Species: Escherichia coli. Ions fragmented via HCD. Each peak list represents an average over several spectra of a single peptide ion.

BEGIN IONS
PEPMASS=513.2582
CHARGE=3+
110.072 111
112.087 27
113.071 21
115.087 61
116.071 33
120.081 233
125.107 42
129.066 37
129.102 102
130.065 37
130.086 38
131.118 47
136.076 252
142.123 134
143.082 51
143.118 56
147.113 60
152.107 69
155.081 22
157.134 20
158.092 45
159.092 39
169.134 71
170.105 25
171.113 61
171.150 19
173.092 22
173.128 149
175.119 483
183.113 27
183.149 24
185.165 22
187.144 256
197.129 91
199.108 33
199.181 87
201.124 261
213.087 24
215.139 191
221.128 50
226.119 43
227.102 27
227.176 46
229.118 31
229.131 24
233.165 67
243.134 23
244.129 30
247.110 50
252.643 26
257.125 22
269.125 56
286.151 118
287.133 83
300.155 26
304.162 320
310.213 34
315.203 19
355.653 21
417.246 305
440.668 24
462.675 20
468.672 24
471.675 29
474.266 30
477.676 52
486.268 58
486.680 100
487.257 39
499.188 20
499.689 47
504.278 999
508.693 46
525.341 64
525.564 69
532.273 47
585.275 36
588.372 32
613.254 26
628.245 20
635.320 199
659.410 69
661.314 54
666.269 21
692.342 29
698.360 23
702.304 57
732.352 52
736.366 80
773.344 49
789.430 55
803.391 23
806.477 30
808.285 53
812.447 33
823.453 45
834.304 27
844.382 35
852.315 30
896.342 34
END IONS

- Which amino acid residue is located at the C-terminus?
  R = arginine.

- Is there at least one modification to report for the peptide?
  Yes. What should be reported: oxidation on M5.

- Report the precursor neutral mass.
  The m/z less the proton mass (1.00728), all multiplied by 3, is 1536.753 Da.

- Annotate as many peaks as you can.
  [(504.28, "y_4"), (175.12, "y_1"), (304.16, "y_2"), (417.25, "y_3"), (201.12, "int(SI)"), (187.14, "a_2"), (635.32, "y_5"), (215.14, "b_2"), (173.13, "int(SI-CO)"), (286.15, "y_2-H2O"), (197.13, "b_2-H2O"), (287.13, "y_2-NH3"), (736.37, "y_6"), (486.27, "y_4-H2O"), (158.09, "y_1-NH3"), (487.26, "y_4-NH3"), (310.21, "b_3-H2O"), (199.11, "int(PE-CO)"), (244.13, "y_4-NH3++"), (227.10, "int(PE)"), (112.09, "Imm-R-NH3"), (183.11, "int(SI-H2O)"), (252.64, "y_4++"), (243.13, "int(IE)")]

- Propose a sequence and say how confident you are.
  LTLTM[+15.9949]PETMSIER
Confidence in the match: 0.99

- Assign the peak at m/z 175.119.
  The peak at m/z 175.119 is assigned to y_1, which represents the last residue (R), charge 1+.

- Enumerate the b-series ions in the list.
  b2.

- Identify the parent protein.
  Cysteine synthase A (cysK, P0ABK5), residues 88 to 100.